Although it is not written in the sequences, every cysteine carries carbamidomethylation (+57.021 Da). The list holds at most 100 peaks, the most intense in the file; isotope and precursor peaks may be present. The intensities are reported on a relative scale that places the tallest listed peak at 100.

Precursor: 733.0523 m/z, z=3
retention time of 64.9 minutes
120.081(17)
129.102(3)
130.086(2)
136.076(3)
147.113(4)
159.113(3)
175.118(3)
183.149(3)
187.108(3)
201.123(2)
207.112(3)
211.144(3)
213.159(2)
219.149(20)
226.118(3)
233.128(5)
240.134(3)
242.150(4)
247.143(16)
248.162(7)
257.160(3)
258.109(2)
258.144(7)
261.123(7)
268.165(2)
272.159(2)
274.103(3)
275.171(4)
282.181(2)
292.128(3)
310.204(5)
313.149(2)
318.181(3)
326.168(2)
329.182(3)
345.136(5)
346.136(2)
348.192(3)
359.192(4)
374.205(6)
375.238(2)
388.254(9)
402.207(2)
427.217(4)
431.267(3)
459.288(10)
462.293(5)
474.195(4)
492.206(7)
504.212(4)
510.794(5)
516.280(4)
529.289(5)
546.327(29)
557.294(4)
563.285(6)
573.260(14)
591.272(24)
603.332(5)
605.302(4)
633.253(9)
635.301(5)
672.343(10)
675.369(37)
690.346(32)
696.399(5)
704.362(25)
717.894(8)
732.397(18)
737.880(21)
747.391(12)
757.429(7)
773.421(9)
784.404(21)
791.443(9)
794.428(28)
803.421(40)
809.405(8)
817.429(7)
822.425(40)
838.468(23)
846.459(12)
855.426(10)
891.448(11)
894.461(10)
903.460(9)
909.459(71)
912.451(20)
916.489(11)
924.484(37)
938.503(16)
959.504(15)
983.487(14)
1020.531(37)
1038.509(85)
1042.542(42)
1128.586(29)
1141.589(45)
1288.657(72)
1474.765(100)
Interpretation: VSGEAFVLLGSVESFESALQK
Reliability: 99%
Other possibilities: none
PTMs: none | Formula: C99H157N23O33 | Calculated mass: 2196.1314 Da | Cleavages seen: 13 of 20 | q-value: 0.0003 | Protein: RRM domain-containing protein (PPAR00522_LOCUS14983, A0A7S0V9I8) | Residues: 64-84 | Precursor neutral mass: 2196.135 Da | Residues the ladder does not order: V1-S2, G3-F6, L9-V12
Marked peaks: 120.081 -> imm(F); 129.102 -> y1-H2O+; 130.086 -> y1-NH3+; 147.113 -> y1+; 159.113 -> a2+; 187.108 -> b2+; 213.159 -> int VL; 219.149 -> int FV-CO; 226.118 -> b3-H2O+; 242.150 -> int LQ; 247.143 -> int FV; 257.160 -> y2-H2O+; 258.109 -> int GEA; 258.144 -> y2-NH3+; 272.159 -> int SAL; 274.103 -> int SGE; 275.171 -> y2+; 318.181 -> int AFV; 329.182 -> y6-H2O++; 388.254 -> y3+; 431.267 -> int AFVL; 459.288 -> y4+; 529.289 -> y5-NH3+; 546.327 -> y5+; 563.285 -> a6+; 573.260 -> b6-H2O+; 591.272 -> b6+; 672.343 -> b7-H2O+; 675.369 -> y6+; 690.346 -> b7+; 803.421 -> b8+; 822.425 -> y7+; 891.448 -> y8-H2O+; 909.459 -> y8+; 1038.509 -> y9+; 1042.542 -> b11-H2O+; 1288.657 -> b13+

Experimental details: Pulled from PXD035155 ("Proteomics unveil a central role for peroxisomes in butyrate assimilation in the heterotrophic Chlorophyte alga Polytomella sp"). The biological material was derived from Polytomella sp. SAG 198.80. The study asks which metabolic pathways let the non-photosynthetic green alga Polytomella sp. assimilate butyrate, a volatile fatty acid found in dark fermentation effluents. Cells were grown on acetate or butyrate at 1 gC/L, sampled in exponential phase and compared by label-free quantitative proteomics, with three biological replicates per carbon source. Experimental condition: strain: SAG 198.80; material: cells; medium: HBP medium with butyrate (1 gC/L); time: exponential growth phase. Enzymatic digestion was performed using trypsin. Mass spectrometer: Q Exactive HF.